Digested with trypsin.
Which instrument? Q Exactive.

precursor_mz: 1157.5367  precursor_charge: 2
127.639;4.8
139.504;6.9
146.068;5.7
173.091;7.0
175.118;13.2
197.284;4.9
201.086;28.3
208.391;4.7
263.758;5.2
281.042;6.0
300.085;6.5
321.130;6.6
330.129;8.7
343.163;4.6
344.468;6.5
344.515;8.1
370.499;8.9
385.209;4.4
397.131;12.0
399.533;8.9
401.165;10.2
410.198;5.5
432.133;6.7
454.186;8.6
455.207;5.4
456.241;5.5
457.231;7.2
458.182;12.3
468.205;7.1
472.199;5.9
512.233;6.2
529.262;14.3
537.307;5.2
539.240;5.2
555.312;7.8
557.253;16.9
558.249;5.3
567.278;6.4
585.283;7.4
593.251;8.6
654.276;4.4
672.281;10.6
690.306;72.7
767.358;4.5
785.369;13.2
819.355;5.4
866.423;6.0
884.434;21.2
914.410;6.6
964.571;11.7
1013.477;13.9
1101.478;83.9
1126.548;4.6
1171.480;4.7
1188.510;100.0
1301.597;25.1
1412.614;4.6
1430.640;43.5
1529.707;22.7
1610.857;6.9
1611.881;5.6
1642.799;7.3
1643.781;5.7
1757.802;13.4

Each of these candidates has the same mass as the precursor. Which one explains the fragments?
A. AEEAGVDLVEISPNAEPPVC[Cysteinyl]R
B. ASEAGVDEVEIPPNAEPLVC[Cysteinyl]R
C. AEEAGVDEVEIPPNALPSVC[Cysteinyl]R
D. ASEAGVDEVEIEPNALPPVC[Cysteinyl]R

(A)

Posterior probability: 90%
Annotation:
173.091  a2
175.118  y1
201.086  b2
330.129  b3
343.163  internal-AGVD
385.209  internal-GVDL
397.131  y2
401.165  b4
457.231  internal-DLVE
458.182  b5
529.262  a6
539.240  b6-H2O
557.253  b6
593.251  y4
654.276  b7-H2O
672.281  b7
690.306  y5
767.358  b8-H2O
785.369  b8
819.355  y6
866.423  b9-H2O
884.434  b9
1013.477  b10
1101.478  y9
1126.548  b11
1171.480  y10-NH3
1188.510  y10
1301.597  y11
1412.614  y12-H2O
1430.640  y12
1529.707  y13
1642.799  y14
1757.802  y15